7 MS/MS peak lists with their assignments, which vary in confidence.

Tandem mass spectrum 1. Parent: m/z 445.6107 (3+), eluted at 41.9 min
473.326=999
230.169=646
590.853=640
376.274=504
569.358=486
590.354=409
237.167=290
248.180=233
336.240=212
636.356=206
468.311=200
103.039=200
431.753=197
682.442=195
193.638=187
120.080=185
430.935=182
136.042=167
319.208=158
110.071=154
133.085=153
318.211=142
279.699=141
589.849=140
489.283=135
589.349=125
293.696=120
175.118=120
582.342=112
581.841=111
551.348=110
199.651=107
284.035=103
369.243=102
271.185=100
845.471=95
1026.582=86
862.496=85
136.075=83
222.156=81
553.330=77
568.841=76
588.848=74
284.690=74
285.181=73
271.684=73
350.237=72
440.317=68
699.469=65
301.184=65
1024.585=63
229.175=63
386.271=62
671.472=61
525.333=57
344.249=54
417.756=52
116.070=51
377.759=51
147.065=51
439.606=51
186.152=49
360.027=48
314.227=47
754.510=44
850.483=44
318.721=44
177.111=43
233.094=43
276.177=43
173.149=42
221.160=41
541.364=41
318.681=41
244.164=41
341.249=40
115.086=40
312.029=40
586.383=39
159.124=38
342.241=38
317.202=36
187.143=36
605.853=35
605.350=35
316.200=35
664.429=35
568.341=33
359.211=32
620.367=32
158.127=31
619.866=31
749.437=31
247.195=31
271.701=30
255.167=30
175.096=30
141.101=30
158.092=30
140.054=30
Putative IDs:
- [+229.1629]-RVTIM[+31.9898]PK[+229.1629] 90%
Precursor error: -4.1 ppm; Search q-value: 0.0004
What each peak is: 193.638 is b1^2+, 230.169 is tag ion, 237.167 is y2^2+, 284.690 is b3-H2O^2+, 285.181 is b3-NH3^2+, 293.696 is b3^2+, 318.681 is y3^2+, 350.237 is b4^2+, 376.274 is y1, 386.271 is b1, 431.753 is b5^2+, 439.606 is precursor-H2O^3+, 468.311 is b2-NH3, 473.326 is y2, 569.358 is b3-NH3, 586.383 is b3, 636.356 is y3, 671.472 is a4, 682.442 is b4-NH3, 699.469 is b4, 749.437 is y4, 845.471 is b5-NH3, 850.483 is y5, 862.496 is b5

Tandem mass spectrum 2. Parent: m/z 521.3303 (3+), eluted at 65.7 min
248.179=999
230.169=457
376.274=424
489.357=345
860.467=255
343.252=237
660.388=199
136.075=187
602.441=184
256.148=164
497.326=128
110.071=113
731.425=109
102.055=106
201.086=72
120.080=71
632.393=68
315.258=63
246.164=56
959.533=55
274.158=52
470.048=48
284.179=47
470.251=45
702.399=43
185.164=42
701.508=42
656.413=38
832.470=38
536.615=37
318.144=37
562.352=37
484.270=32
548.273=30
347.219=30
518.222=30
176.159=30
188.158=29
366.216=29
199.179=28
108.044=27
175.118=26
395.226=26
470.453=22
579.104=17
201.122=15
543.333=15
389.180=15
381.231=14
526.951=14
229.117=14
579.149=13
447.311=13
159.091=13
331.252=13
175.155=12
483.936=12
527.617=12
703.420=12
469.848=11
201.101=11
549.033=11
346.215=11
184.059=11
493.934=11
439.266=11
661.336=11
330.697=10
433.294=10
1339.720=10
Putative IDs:
- [+229.1629]-LPGYAEVLLK[+229.1629] at M+1 99%
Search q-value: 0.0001
What each peak is: 102.055 is immonium E, 136.075 is immonium Y, 201.086 is int(AE), 201.122 is int(EV-CO), 229.117 is int(EV), 230.169 is tag ion, 315.258 is a1, 318.144 is int(PGY), 343.252 is b1, 376.274 is y1, 389.180 is int(PGYA), 489.357 is y2, 497.326 is b3, 518.222 is int(PGYAE), 602.441 is y3, 632.393 is a4, 660.388 is b4, 701.508 is y4, 731.425 is b5, 832.470 is a6, 860.467 is b6, 959.533 is b7

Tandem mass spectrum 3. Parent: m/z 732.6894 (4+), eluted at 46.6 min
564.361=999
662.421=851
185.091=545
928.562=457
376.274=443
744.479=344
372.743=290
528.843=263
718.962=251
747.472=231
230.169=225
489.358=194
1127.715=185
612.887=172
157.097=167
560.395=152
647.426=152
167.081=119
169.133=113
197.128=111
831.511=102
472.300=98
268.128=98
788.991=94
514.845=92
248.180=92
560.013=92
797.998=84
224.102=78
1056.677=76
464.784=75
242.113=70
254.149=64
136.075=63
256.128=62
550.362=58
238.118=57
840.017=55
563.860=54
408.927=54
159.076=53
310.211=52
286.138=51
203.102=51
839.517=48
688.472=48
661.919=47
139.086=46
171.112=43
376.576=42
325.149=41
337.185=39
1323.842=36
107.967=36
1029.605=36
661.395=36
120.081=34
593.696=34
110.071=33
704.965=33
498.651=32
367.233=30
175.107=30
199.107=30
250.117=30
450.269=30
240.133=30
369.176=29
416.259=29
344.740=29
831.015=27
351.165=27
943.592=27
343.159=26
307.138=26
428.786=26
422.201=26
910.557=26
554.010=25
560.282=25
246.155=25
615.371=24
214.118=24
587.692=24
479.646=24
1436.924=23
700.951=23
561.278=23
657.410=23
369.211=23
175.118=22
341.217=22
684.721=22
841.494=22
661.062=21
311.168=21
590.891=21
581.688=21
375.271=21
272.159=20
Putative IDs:
- [+229.1629]-TK[+229.1629]PASLAPVLGTTTTTPSPSAIK[+229.1629] at M+1 99%
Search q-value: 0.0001
What each peak is: 157.097 is int(PS-CO), 159.076 is int(AS), 167.081 is int(PS-H2O), 169.133 is int(PV-CO), 171.112 is int(LG), 175.107 is int(TT-CO), 185.091 is int(PS), 197.128 is int(PV), 199.107 is int(TP), 203.102 is int(TT), 230.169 is tag ion, 238.118 is int(PAS-H2O), 254.149 is int(ASL-H2O), 256.128 is int(PAS), 268.128 is int(TPS-H2O), 272.159 is int(ASL), 286.138 is int(TPS), 310.211 is int(PVL), 343.159 is int(SPSA), 344.740 is b2^2+, 367.233 is int(PVLG), 369.176 is int(PSPS), 369.211 is int(PASL), 372.743 is y5^2+, 376.274 is y1, 416.259 is y6^2+, 428.786 is b4^2+, 464.784 is y7^2+, 472.300 is b5^2+, 489.358 is y2, 528.843 is b6^2+, 560.395 is y3, 564.361 is b7^2+, 612.887 is b8^2+, 647.426 is y4, 662.421 is b9^2+, 688.472 is b2, 718.962 is b10^2+, 744.479 is y5, 747.472 is b11^2+, 788.991 is b12-H2O^2+, 797.998 is b12^2+, 831.511 is y6, 839.517 is b13-H2O^2+, 840.017 is b13-H2O^2+ M+1, 910.557 is y7-H2O, 928.562 is y7, 943.592 is b5, 1029.605 is y8, 1056.677 is b6, 1127.715 is b7, 1323.842 is b9, 1436.924 is b10

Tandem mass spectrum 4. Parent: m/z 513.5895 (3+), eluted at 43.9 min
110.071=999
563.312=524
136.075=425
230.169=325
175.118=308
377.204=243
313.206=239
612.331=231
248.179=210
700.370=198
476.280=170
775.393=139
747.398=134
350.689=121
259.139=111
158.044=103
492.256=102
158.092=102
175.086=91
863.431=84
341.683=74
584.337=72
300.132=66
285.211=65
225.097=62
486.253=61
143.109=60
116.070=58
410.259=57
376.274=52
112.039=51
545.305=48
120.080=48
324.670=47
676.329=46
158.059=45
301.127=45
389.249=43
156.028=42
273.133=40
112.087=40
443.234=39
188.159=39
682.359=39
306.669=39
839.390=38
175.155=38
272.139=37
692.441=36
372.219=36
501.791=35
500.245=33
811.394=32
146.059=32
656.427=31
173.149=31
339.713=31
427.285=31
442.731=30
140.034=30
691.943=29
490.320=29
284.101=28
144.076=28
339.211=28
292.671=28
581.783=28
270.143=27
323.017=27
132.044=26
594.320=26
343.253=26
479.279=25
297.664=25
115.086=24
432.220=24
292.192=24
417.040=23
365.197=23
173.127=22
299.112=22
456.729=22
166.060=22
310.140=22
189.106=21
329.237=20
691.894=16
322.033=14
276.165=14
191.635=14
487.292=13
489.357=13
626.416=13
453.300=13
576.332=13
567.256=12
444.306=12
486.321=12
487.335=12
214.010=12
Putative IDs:
- [+229.1629]-M[+15.9949]PW[+15.9949]YHSSLTR 70%
- [+229.1629]-M[+15.9949]P[+15.9949]WYHSSLTR 5%
Same sequence; the site is what is uncertain.
What each peak is for the leading candidate: 110.071 is immonium H, 112.087 is immonium R-NH3, 136.075 is immonium Y, 158.092 is y1-NH3, 175.118 is y1, 225.097 is int(HS), 230.169 is tag ion, 259.139 is y2-NH3, 272.139 is int(PW[+15.9949]-CO), 273.133 is int(YH-CO), 276.165 is y2, 300.132 is int(PW[+15.9949]), 301.127 is int(YH), 341.683 is y6-H2O^2+, 350.689 is y6^2+, 372.219 is y3-NH3, 377.204 is b1, 389.249 is y3, 410.259 is b2-CH4SO, 432.220 is y7^2+, 476.280 is y4, 492.256 is precursor-CH4SO^3+, 545.305 is y5-H2O, 563.312 is y5, 581.783 is y9^2+, 612.331 is b3-CH4SO, 676.329 is b3, 682.359 is y6-H2O, 700.370 is y6, 775.393 is b4-CH4SO, 811.394 is a4, 839.390 is b4, 863.431 is y7

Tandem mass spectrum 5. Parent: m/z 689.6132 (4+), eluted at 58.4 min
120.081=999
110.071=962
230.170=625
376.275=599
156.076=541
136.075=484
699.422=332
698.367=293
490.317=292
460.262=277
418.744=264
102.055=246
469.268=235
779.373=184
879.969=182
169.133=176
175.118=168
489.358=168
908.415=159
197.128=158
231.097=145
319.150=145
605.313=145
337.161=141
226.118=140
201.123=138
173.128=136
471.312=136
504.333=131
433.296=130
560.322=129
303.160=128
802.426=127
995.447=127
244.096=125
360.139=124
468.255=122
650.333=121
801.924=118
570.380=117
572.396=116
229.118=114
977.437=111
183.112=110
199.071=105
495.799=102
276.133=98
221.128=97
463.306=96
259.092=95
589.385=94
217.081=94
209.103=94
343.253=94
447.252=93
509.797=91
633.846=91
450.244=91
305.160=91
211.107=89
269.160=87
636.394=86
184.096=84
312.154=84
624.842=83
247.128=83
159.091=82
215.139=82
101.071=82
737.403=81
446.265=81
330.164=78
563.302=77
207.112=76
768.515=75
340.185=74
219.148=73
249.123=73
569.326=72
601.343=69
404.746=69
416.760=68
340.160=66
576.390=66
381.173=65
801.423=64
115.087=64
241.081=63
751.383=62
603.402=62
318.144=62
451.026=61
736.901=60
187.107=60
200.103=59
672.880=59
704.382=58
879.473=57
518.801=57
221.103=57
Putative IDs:
- [+229.1629]-LQVEHTVTEEITDVDLVHAQIH 99%
Precursor error: -5.6 ppm; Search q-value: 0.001; Specificity: one end was not made by the enzyme
What each peak is: 101.071 is immonium Q, 102.055 is immonium E, 110.071 is immonium H, 156.076 is y1, 226.118 is y4-NH3^2+, 230.170 is tag ion, 269.160 is y2, 303.160 is y5^2+, 312.154 is int(VTE-H2O), 330.164 is int(VTE), 337.161 is int(HAQ), 343.253 is b1, 360.139 is int(TEE), 418.744 is b5^2+, 450.244 is y4-H2O, 460.262 is b6-H2O^2+, 468.255 is y4, 469.268 is b6^2+, 471.312 is b2, 509.797 is b7-H2O^2+, 518.801 is b7^2+, 560.322 is b8-H2O^2+, 569.326 is b8^2+, 570.380 is b3, 605.313 is y5, 624.842 is b9-H2O^2+, 633.846 is b9^2+, 698.367 is b10^2+, 699.422 is b4, 704.382 is y6

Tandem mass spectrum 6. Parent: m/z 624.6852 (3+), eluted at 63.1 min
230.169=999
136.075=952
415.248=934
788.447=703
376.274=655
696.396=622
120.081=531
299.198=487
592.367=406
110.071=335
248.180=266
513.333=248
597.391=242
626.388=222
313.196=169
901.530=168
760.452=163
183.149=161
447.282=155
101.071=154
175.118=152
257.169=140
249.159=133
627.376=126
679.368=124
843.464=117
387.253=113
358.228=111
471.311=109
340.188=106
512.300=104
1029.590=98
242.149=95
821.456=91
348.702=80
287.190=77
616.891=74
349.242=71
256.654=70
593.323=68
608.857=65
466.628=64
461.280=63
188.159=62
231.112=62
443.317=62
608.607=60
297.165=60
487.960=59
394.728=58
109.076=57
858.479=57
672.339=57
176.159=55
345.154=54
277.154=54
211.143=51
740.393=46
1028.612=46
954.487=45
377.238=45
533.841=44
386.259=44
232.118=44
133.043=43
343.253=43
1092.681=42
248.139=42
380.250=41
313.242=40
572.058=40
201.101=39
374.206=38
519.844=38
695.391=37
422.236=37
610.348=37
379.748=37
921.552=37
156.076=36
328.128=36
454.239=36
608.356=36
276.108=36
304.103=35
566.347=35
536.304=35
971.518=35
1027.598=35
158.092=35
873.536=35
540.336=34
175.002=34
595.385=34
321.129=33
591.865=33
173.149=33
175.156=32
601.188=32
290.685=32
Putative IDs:
- [+229.1629]-GQPIYIQFS[-18.0106]NHK[+229.1629] 90%
Precursor error: -6.5 ppm; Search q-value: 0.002
What each peak is: 101.071 is immonium Q, 110.071 is immonium H, 120.081 is immonium F, 136.075 is immonium Y, 183.149 is int(PI-CO), 211.143 is int(PI), 230.169 is tag ion, 242.149 is int(IQ), 249.159 is int(IY-CO), 257.169 is y2^2+, 277.154 is int(IY), 287.190 is b1, 321.129 is int(S[-18.0106]NH), 340.188 is y4-NH3^2+, 345.154 is int(QFS[-18.0106]), 348.702 is y4^2+, 374.206 is int(PIY), 376.274 is y1, 387.253 is a2, 415.248 is b2, 422.236 is y5^2+, 512.300 is b3, 513.333 is y2, 608.356 is b4-NH3, 610.348 is y3-NH3, 627.376 is y3, 679.368 is y4-NH3, 696.396 is y4, 760.452 is a5, 788.447 is b5, 843.464 is y5, 873.536 is a6, 901.530 is b6, 954.487 is y6-NH3, 971.518 is y6, 1029.590 is b7

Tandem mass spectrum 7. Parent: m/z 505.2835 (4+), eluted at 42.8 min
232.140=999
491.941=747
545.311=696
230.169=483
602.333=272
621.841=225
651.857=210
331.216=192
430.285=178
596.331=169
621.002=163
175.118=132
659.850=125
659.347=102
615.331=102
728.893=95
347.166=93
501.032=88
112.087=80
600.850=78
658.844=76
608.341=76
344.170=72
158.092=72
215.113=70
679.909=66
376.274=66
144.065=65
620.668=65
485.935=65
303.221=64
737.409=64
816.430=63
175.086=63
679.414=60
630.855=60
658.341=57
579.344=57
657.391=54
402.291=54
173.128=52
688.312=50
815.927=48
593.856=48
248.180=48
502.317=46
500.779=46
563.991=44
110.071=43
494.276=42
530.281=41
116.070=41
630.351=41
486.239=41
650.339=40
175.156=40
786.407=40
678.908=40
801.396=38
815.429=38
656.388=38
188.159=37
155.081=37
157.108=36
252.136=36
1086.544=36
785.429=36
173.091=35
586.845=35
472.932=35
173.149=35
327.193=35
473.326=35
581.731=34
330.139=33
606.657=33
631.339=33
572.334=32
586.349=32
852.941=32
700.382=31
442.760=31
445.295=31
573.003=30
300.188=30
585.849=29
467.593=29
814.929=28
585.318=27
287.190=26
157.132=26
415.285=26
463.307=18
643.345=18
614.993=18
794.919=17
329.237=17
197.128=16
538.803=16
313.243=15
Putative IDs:
- [+229.1629]-TVDGPSGK[+229.1629]LW[+15.9949]RDGR 90%
Precursor error: -3.1 ppm; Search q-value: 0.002
What each peak is: 112.087 is immonium R-NH3, 155.081 is int(GP), 157.108 is y1-H2O, 158.092 is y1-NH3, 175.118 is y1, 215.113 is y2-NH3, 230.169 is tag ion, 232.140 is y2, 252.136 is y4^2+, 303.221 is a1, 330.139 is y3-NH3, 331.216 is b1, 344.170 is y5-H2O^2+, 347.166 is y3, 402.291 is a2, 415.285 is int(GK[+229.1629]), 430.285 is b2, 472.932 is y10^3+, 486.239 is y4-NH3, 491.941 is y11^3+, 500.779 is precursor-H2O^4+, 501.032 is precursor-NH3^4+, 502.317 is int(SGK[+229.1629]), 530.281 is y12^3+, 545.311 is b3, 579.344 is y7-H2O^2+, 596.331 is b12^3+, 600.850 is b8^2+, 602.333 is b4, 608.341 is y8-NH3^2+, 651.857 is y9-NH3^2+, 657.391 is b9^2+, 688.312 is y5-NH3, 700.382 is y10-NH3^2+, 728.893 is y11-NH3^2+, 737.409 is y11^2+, 794.919 is y12^2+, 801.396 is y6-NH3

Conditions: Organism of origin: Mus musculus. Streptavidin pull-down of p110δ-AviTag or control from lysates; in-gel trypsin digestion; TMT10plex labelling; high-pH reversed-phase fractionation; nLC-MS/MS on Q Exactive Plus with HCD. Protease for the digest: trypsin. The mass spectrometer used was Q Exactive Plus, with HCD as the fragmentation method.